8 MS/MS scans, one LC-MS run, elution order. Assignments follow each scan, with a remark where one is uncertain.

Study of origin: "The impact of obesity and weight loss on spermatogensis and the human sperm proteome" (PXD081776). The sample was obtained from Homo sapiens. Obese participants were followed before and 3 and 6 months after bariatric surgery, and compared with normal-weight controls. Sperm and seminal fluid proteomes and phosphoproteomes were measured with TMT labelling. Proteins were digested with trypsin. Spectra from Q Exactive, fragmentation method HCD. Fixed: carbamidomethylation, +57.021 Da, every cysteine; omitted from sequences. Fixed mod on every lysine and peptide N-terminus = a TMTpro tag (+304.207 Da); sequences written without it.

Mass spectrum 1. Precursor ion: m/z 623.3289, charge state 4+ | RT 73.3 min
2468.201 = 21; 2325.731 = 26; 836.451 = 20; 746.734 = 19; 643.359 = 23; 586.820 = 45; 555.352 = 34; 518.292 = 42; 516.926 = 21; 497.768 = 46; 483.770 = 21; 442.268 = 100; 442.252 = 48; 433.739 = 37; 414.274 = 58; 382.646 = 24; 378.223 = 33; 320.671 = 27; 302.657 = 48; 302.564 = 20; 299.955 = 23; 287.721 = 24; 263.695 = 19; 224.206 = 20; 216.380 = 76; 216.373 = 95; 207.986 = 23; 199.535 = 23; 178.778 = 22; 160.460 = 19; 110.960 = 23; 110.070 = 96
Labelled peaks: 518.29 (y6 2+), 586.82 (y7 2+), 643.36 (y8 2+), 442.27 (b1), 555.35 (b2), 433.74 (b6-H3PO4 2+), 497.77 (b7-H3PO4 2+), 414.27 (a1), 110.07 (H immonium)
Shortlist:
#1 HLGGS(ph)QQLLHNKQEGR [0.90]
Elemental formula: C91[13C]14H175N30[15N]4O33P | Bond coverage: 5 of 15 | Species: Homo sapiens

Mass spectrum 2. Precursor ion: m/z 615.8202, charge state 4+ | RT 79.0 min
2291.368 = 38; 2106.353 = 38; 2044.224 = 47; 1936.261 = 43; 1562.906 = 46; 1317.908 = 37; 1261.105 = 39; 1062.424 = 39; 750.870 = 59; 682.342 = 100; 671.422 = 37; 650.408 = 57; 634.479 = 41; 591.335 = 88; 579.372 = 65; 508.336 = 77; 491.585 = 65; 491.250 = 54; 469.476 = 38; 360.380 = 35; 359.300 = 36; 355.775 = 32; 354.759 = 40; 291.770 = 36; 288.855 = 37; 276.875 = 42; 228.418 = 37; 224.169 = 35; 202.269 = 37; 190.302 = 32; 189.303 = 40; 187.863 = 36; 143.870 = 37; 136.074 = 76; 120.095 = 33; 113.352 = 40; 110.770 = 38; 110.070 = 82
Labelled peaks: 508.34 (y2), 579.37 (y3), 650.41 (y4), 591.34 (b4), 682.34 (b11-H3PO4 2+), 750.87 (b12-H3PO4 2+), 110.07 (H immonium), 136.07 (Y immonium)
Shortlist:
#1 AGTGYAS(ph)PDRTHVLAAGK [0.75]
#2 AGTGYASPDRT(ph)HVLAAGK [0.10]
These differ only in where the modification sits.
Species: Homo sapiens

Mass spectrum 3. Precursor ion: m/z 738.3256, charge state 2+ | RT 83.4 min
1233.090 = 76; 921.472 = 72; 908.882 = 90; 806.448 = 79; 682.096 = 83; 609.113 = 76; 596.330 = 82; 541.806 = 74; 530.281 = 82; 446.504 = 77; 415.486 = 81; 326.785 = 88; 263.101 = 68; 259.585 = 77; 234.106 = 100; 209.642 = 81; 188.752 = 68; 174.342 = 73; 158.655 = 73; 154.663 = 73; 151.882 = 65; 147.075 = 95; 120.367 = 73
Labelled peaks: 147.08 (y1), 234.11 (y2), 806.45 (b5), 921.47 (b6)
Shortlist:
#1 TLTEGDS(ph)PGSQ [0.85]
Elemental formula: C51[13C]7H96N13[15N]2O27P | Bond coverage: 4 of 10 | Species: Homo sapiens

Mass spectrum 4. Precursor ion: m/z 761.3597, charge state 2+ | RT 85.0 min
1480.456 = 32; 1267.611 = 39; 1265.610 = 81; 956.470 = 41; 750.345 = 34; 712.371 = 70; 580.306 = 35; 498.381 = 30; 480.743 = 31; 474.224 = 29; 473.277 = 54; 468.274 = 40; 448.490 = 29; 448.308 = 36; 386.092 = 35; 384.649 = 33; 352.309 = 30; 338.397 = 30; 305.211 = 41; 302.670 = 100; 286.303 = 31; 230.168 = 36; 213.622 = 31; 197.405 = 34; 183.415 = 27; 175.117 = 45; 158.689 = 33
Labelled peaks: 175.12 (y1), 473.28 (y4), 468.27 (b1), 956.47 (y9-H3PO4), 712.37 (precursor-H3PO4 2+)
Shortlist:
#1 YVGES(ph)EANIR [0.90]
Elemental formula: C56[13C]7H102N15[15N]2O24P | Bond coverage: 3 of 9 | Species: Homo sapiens

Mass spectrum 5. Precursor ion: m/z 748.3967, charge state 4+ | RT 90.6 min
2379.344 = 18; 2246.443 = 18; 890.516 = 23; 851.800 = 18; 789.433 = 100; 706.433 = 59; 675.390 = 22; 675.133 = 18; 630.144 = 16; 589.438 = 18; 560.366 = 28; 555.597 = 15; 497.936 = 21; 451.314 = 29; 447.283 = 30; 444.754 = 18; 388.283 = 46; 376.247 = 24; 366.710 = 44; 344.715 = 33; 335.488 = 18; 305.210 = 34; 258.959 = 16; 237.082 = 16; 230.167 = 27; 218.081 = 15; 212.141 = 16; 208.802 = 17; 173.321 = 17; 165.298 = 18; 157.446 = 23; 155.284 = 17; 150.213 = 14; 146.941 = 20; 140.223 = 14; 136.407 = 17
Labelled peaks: 451.31 (y1), 706.43 (y4), 890.52 (y6), 376.25 (b1), 447.28 (b2), 560.37 (b3), 675.39 (b4), 789.43 (b6), 344.72 (y4-H2O 2+), 305.21 (tag ion)
Shortlist:
#1 AALDGGVASAAS(ph)PESKPSPGTK [0.55]
#2 AALDGGVAS(ph)AASPESKPSPGTK [0.20]
#3 AALDGGVASAASPES(ph)KPSPGTK [0.10]
These differ only in where the modification sits.
Species: Homo sapiens

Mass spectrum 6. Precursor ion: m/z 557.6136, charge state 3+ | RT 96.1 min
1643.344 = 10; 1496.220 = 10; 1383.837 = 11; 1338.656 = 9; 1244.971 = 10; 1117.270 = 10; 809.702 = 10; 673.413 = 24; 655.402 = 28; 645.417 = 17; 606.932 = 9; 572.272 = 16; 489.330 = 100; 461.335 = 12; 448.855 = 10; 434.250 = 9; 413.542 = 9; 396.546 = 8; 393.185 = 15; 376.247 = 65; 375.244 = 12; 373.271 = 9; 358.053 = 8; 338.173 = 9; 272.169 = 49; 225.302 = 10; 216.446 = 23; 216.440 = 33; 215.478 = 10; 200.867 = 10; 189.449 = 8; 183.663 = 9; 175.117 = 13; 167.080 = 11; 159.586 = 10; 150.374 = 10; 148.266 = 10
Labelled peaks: 175.12 (y1), 272.17 (y2), 376.25 (b1), 489.33 (b2), 673.41 (b4), 572.27 (y6-H3PO4), 655.40 (b4-H2O), 461.34 (a2), 645.42 (a4)
Shortlist:
#1 ALPSLNTGSSS(ph)PR [0.80]
#2 ALPSLNTGSS(ph)SPR [0.10]
#3 ALPSLNTGS(ph)SSPR [0.05]
These differ only in where the modification sits.
Species: Homo sapiens

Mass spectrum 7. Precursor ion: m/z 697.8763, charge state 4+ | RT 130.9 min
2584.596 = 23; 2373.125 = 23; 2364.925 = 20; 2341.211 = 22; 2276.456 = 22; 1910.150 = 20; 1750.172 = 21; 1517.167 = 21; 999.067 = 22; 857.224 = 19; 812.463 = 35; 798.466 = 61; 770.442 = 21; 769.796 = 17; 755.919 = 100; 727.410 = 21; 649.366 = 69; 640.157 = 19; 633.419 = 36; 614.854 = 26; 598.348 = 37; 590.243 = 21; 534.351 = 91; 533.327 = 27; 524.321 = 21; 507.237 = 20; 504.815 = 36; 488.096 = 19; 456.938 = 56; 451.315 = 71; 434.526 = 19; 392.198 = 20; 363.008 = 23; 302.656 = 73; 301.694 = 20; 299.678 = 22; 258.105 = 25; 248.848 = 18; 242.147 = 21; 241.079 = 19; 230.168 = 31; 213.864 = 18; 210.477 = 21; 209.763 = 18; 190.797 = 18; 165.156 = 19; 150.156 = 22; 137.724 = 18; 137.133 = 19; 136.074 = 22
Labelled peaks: 451.32 (y1), 598.35 (y2), 299.68 (y2 2+), 504.82 (b4 2+), 533.33 (b5 2+), 614.85 (b6 2+), 534.35 (y2-CH4SO), 633.42 (y3-CH4SO), 524.32 (b5-H2O 2+), 649.37 (b7-H3PO4 2+), 727.41 (b9-H3PO4 2+), 755.92 (b10-H3PO4 2+), 812.46 (b11-H3PO4 2+), 136.07 (Y immonium)
Shortlist:
#1 AAEKGYS(ph)VGGLLQEVM(ox)K [0.99]
Elemental formula: C102[13C]21H206N23[15N]6O38PS | Bond coverage: 5 of 16 | Species: Homo sapiens

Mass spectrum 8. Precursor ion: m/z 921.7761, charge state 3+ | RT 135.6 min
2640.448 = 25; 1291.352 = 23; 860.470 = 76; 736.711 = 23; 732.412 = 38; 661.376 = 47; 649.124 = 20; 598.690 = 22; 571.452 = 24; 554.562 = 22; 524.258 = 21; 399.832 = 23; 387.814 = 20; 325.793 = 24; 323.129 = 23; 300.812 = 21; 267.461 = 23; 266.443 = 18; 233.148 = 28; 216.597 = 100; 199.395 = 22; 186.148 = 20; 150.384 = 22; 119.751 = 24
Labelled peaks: 233.15 (y2), 661.38 (b3), 732.41 (b4), 860.47 (b5)
Shortlist:
#1 LNEAQPSTIATSM(ox)RDSLIDS(ph)LT [0.55]